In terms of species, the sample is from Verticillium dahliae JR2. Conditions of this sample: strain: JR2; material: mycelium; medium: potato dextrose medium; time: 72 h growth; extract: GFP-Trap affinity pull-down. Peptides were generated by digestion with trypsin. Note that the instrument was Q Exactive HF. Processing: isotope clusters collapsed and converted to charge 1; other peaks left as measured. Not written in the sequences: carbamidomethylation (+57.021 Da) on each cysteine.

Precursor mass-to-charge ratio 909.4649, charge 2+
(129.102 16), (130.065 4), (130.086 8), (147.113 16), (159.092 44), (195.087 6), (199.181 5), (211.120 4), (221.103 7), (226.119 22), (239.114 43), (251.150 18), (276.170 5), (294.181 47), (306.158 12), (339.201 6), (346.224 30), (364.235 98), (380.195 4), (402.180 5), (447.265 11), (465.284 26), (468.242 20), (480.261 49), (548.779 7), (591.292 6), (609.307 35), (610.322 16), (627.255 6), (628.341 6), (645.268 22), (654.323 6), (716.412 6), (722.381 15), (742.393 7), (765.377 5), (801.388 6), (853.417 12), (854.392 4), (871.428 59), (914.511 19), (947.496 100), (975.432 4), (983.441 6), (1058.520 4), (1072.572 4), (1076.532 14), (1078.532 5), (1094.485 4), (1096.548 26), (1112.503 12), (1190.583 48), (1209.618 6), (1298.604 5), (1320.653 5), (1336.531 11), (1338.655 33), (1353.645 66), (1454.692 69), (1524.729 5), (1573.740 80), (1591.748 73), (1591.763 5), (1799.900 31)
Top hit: LLHTYNEPQIEWFK
Conf.: 99%
Modifications: none | Chemical formula: C87H124N20O23 | Calculated mass: 1816.9148 Da | Explained intensity: 86% | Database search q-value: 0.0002 | Precursor neutral mass: 1816.915 Da
Labelled peaks: 129.10 y1-H2O+; 130.09 y1-NH3+; 147.11 y1+; 159.09 immonium W; 199.18 a2+; 211.12 int(HT-CO); 221.10 int(HT-H2O); 226.12 int(PQ); 239.11 int(HT); 251.15 int(LH); 276.17 y2-H2O+; 294.18 y2+; 339.20 int(PQI); 346.22 b3-H2O+; 364.24 b3+; 402.18 int(HTY); 447.27 b4-H2O+; 465.28 b4+; 468.24 int(EPQI); 480.26 y3+; 548.78 b9++; 591.29 y4-H2O+; 609.31 y4+; 628.34 b5+; 654.32 int(PQIEW); 722.38 y5+; 742.39 b6+; 801.39 int(PQIEWF); 853.42 b7-H2O+; 854.39 b7-NH3+; 871.43 b7+; 947.50 y7+; 1058.52 y8-H2O+; 1076.53 y8+; 1078.53 b9-H2O+; 1096.55 b9+; 1190.58 y9+; 1209.62 b10+; 1320.65 b11-H2O+; 1338.66 b11+; 1353.65 y10+; 1454.69 y11+; 1524.73 b12+; 1573.74 y12-H2O+; 1591.75 y12+